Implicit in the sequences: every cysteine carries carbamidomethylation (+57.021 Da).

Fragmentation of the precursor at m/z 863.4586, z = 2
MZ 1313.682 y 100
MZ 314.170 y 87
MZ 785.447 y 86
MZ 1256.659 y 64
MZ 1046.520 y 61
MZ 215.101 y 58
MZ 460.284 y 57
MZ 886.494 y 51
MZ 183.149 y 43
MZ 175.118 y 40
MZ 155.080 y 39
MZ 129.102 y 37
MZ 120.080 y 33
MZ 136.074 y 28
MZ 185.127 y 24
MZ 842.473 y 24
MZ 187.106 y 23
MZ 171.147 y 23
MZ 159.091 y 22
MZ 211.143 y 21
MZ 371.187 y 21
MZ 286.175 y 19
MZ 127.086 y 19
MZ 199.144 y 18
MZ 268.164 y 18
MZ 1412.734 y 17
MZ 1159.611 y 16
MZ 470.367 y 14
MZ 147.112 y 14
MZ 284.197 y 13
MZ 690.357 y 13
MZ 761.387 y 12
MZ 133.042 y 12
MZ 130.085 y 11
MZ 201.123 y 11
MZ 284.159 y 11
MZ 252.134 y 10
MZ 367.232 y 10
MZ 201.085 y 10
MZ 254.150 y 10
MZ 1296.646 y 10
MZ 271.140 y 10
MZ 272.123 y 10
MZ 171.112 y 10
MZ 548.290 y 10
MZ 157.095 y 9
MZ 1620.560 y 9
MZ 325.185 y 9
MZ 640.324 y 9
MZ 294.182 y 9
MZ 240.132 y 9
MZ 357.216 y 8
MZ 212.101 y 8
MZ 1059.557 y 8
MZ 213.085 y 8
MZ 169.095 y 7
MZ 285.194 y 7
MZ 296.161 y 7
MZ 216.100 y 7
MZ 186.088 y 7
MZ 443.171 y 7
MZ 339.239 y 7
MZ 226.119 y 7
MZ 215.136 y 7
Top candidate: VDVVGPLCTPLDTLAR
Posterior probability: 99%
PTMs: only the fixed ones
Molecular formula: C75H128N20O24S
Calculated monoisotopic mass: 1724.9131 Da
Matched intensity: 71%
Backbone bonds with an ion: 10 of 15
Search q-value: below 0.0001
Source protein: Diaminopimelate decarboxylase (NITMOv2_3385, A0A0K2GGN1)
Residues: 356-371
Taxon: Nitrospira moscoviensis
Neutral mass: 1724.903 Da
Fragment ions: 127.09 -> int. GP-CO | 129.10 -> int. VG-CO | 133.04 -> C(cam) immonium | 155.08 -> int. GP | 157.10 -> int. VG | 171.15 -> int. VV-CO | 175.12 -> y1 | 183.15 -> int. PL-CO | 185.13 -> int. LA | 187.11 -> a2 | 199.14 -> int. VV | 211.14 -> int. PL | 215.10 -> b2 | 215.14 -> int. TL | 254.15 -> int. VGP | 268.16 -> int. GPL | 286.18 -> a3 | 296.16 -> b3-H2O | 314.17 -> b3 | 367.23 -> int. VGPL | 371.19 -> int. DVVG | 460.28 -> y4 | 785.45 -> y7 | 886.49 -> y8 | 1046.52 -> y9 | 1159.61 -> y10 | 1256.66 -> y11 | 1296.65 -> y12-NH3 | 1313.68 -> y12

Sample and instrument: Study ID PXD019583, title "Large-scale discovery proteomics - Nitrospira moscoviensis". The sample comes from Nitrospira moscoviensis. Experimental condition: run type: fraction series; strain: M-1; genome: NZ_CP011801.1; material: cells; medium: NOB mineral salts medium with nitrite; setting: membrane bioreactor, steady state; extract: soluble protein fraction, high pH reversed-phase fractionated; fraction: high pH fraction 6. Proteins were digested with trypsin. Instrument | Q Exactive.